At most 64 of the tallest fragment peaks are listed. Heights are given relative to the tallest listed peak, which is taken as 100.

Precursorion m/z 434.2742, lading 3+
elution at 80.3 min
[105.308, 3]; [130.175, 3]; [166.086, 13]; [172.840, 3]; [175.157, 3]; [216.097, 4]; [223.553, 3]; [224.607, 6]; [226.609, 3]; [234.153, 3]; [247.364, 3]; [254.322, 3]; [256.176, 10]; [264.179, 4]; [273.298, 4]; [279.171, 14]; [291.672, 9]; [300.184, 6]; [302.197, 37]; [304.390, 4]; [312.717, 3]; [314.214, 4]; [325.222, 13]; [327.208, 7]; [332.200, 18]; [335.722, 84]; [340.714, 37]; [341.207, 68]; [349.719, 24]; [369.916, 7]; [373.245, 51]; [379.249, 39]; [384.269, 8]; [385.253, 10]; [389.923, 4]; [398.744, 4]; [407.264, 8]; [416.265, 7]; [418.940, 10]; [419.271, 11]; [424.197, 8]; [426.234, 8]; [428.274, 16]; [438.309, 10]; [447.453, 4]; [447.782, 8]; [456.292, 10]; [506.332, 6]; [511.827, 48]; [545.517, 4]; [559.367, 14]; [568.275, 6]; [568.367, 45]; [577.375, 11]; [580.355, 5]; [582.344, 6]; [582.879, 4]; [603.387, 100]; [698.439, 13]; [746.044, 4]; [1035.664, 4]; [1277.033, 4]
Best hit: RVKTNVPVKLF [confident]
Mods: none | Monoisotopic mass: 1299.8027 Da | Error: -1.5 ppm | Bond coverage: 8 of 10 | Protein: RNA-binding protein Raly (RALY, Q9UKM9) | Location: 157-167 | Organism: Homo sapiens | Residues the ladder does not order: R1-V2, T4-N5
Interpreted peaks: y_1 = 166.086 | internal-TN = 216.097 | b_2 = 256.176 | y_2 = 279.171 | b_5-NH3++ = 291.672 | b_5++ = 300.184 | y_5++ = 302.197 | internal-PVK = 325.222 | b_6-H2O++ = 340.714 | b_6-NH3++ = 341.207 | b_6++ = 349.719 | b_3 = 384.269 | y_3 = 407.264 | precursor-H2O+++ = 428.274 | internal-PVKL = 438.309 | b_8++ = 447.782 | y_4 = 506.332 | b_9++ = 511.827 | b_10-H2O++ = 559.367 | b_10++ = 568.367 | y_5 = 603.387 | b_6 = 698.439

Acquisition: Species sampled: Homo sapiens. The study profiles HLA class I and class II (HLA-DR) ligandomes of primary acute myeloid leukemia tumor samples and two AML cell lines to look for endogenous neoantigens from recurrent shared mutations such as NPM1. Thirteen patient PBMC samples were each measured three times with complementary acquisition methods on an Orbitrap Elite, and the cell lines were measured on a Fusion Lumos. Sample conditions: material: peripheral blood mononuclear cells; clinical group: acute myeloid leukemia; extract: HLA-bound peptides (immunoprecipitation). There was no protease digestion in this experiment. Frag. method: CID.